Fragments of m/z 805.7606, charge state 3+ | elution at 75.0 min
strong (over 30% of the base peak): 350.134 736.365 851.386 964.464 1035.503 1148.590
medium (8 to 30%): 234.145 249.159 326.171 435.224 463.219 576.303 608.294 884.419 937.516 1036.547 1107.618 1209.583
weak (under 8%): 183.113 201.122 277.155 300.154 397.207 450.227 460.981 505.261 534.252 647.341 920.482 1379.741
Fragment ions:
| m/z | ion |
|---|---|
| 201.122 | a2 |
| 234.145 | y2 |
| 326.171 | internal-PLD |
| 397.207 | y3 |
| 884.419 | b8 |
| 920.482 | y8-NH3 |
| 937.516 | y8 |
| 964.464 | b9-NH3 |
| 1036.547 | y19^2+ |
| 1107.618 | y10 |
| 1209.583 | b11 |
Candidate sequences: {"IDDNGNRVPLDVAVGDRVLYSK": "good"}
Modifications: none; Chemical formula: C104H171N31O35; Explained intensity: 31%; Backbone bonds with an ion: 7 of 21; Measured neutral mass: 2414.260 Da
Probably mixed in: ADYILAIDQGTTSSR (2+), giving b3 350.134, y4 450.227, b4 463.219, b5 576.303, y6 608.294, b6 647.341, y8 851.386, y10 1035.503, y11 1148.590

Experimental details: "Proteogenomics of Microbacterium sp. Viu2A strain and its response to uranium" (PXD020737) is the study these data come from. Organism: Microbacterium sp. Experimental condition: strain: Viu2A. The peptides come from proteins digested with trypsin. Recorded on Q Exactive HF.